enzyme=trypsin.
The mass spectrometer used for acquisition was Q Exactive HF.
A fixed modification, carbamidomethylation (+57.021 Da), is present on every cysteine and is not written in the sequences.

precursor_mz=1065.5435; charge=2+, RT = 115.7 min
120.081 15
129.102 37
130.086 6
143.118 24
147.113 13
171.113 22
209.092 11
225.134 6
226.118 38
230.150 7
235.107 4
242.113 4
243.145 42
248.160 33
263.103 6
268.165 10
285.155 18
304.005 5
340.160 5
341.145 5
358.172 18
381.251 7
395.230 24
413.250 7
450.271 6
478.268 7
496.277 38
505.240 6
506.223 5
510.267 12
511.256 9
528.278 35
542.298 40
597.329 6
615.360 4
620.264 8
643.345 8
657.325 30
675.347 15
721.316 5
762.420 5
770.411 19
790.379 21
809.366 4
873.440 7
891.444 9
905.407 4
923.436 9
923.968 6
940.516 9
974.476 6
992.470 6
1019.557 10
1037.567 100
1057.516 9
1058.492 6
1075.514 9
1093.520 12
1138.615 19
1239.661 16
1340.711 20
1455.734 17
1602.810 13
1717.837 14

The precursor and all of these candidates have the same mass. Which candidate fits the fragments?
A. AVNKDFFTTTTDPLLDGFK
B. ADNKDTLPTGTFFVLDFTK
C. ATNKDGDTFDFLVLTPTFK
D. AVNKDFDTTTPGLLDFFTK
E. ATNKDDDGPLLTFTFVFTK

D fits best.

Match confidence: high, 99%
Matched peaks: 1037.567 [y9] | 243.145 [internal NK] | 542.298 [y4] | 496.277 [internal PGLLD] | 129.102 [y1-H2O] | 528.278 [b5] | 248.160 [y2] | 657.325 [y5] | 143.118 [a2] | 395.230 [y3] | 171.113 [b2] | 790.379 [b7] | 1340.711 [y12] | 770.411 [y6] | 1138.615 [y10] | 285.155 [b3] | 358.172 [internal NKD] | 1455.734 [y13] | 1239.661 [y11] | 120.081 [F immonium] | 675.347 [b6] | 1717.837 [y15] | 147.113 [y1] | 1602.810 [y14] | 510.267 [b5-H2O] | 1093.520 [b10] | 1019.557 [y9-H2O] | 268.165 [internal PGL] | 940.516 [y8] | 511.256 [b5-NH3] | 1075.514 [b10-H2O] | 643.345 [internal PGLLDF] | 230.150 [y2-H2O] | 381.251 [internal PGLL] | 413.250 [b4] | 263.103 [internal DF] | 130.086 [y1-NH3] | 992.470 [b9] | 505.240 [internal NKDF] | 506.223 [internal KDFD] | 235.107 [internal DF-CO]